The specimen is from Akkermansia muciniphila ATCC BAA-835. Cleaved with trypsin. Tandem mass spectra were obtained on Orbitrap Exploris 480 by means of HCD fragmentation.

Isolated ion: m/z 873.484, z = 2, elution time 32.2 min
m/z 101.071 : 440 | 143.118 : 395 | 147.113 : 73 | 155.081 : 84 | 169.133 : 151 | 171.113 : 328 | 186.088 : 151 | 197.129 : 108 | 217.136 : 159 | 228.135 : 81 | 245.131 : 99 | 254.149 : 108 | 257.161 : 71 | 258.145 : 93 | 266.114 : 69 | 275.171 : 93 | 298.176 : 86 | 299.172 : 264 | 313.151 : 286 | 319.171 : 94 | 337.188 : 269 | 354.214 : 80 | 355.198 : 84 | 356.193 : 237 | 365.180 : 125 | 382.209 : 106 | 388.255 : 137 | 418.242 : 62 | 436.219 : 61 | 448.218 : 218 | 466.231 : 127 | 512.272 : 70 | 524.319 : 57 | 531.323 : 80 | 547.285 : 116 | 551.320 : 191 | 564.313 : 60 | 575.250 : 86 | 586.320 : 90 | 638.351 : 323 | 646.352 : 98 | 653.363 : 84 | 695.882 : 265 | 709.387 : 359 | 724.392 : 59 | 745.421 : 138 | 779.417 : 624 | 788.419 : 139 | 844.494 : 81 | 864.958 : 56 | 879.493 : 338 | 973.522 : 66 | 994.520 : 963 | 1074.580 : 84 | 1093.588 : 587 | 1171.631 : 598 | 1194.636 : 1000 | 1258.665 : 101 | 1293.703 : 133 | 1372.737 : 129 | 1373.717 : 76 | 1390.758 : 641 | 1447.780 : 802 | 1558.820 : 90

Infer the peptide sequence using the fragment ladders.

In neutral form, the 2+ precursor at m/z 873.484 has a mass of 1744.953 Da.

y ions, from the C-terminus, starting at water plus a proton (19.018):
y1 147.113: +128.095 = K
y2 275.171: +128.058 = Q
y3 388.255: +113.084 = L/I
y4 551.320: +163.065 = Y
y5 638.351: +87.031 = S
y6 709.387: +71.036 = A
y8 879.493: +170.106 = possibly A + V, or G + L/I (order not shown)
y9 994.520: +115.027 = D
y10 1093.588: +99.068 = V
y11 1194.636: +101.048 = T
y12 1293.703: +99.067 = V
y13 1390.758: +97.055 = P
y14 1447.780: +57.022 = G
What is left from the last y ion to MH+: 298.18 = residues not identified by this step

b series from the N-terminal end, starting value H+ (1.007):
b2 171.113: +170.106 = possibly A + V, or G + L/I (order not shown)
b3 299.172: +128.059 = Q
b4 356.193: +57.021 = G
b 653.363: +297.170 = residues not identified by this step

So far the sequence reads <170.106>QGPVTVD<170.106>ASYLQK, with masses in place of the unread parts. Mass does not tell L from I, so L stands for either.

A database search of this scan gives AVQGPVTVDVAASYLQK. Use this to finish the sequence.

The gap of 170.106 is AV, calculated 170.106.
The gap of 170.106 is VA, calculated 170.106.
The whole peptide comes to 1744.936 Da, against 1744.953 measured.

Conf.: 90%
Peak assignments: 101.071 imm. Q, 143.118 a_2, 147.113 y_1, 155.081 internal GP, 169.133 internal PV-CO, 171.113 b_2, 186.088 internal QG, 197.129 internal PV, 228.135 internal VQ, 254.149 internal GPV, 257.161 y_2-H2O, 258.145 y_2-NH3, 275.171 y_2, 298.176 internal PVT, 299.172 b_3, 355.198 internal GPVT, 356.193 b_4, 382.209 internal VQGP, 388.255 y_3, 436.219 b_5-NH3, 512.272 internal PVTVD, 551.320 y_4, 638.351 y_5, 653.363 b_7, 695.882 y_13(2+), 709.387 y_6, 724.392 y_14(2+), 779.417 y_15-H2O(2+), 788.419 y_15(2+), 864.958 p-NH3(2+), 879.493 y_8, 994.520 y_9, 1093.588 y_10, 1194.636 y_11, 1293.703 y_12, 1372.737 y_13-H2O, 1390.758 y_13, 1447.780 y_14, 1558.820 y_15-NH3
Apparently also in the isolation window: MLENSPTEVVDIVGSR [z=2] - 245.131 b_2, 319.171 y_3, 418.242 y_4, 531.323 y_5, 575.250 b_5, 646.352 y_6, 745.421 y_7, 844.494 y_8, 1074.580 y_10, 1171.631 y_11, 1258.665 y_12